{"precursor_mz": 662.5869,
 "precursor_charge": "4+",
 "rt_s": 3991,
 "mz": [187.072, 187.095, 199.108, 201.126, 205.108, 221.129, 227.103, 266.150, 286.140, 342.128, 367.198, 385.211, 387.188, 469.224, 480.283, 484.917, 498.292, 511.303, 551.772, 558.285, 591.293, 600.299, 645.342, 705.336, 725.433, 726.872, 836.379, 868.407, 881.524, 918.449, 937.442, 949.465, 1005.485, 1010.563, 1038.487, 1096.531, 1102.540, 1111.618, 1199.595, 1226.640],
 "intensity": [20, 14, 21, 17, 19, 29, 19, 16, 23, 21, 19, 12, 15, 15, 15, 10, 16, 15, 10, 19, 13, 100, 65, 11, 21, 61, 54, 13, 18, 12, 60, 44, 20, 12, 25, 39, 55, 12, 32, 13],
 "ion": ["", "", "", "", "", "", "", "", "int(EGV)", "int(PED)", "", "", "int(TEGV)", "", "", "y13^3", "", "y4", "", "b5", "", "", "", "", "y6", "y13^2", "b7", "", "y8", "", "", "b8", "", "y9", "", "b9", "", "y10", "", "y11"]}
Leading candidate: KQSDVYDIFVPEDTEGVTLHVQK 99%
Mods: none
Theoretical neutral mass: 2646.3177 Da
Mass error: +0.3 ppm
Share of listed intensity explained: 37%
Bond coverage: 11 of 22
Protein: Kelch domain-containing protein, putative (PF3D7_1468100, Q8IKF6)
Protein positions: 70-92
Residues the ladder does not order: K1-V5, Y6-D7, P11-E12, G16-V17, T18-L19, H20-K23

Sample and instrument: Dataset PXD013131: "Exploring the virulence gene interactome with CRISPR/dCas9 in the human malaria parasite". Source species: Plasmodium falciparum 3D7. Experimental condition: strain: 3D7. The protease here was trypsin. The instrument in this experiment was Q Exactive HF-X; ions were fragmented by HCD.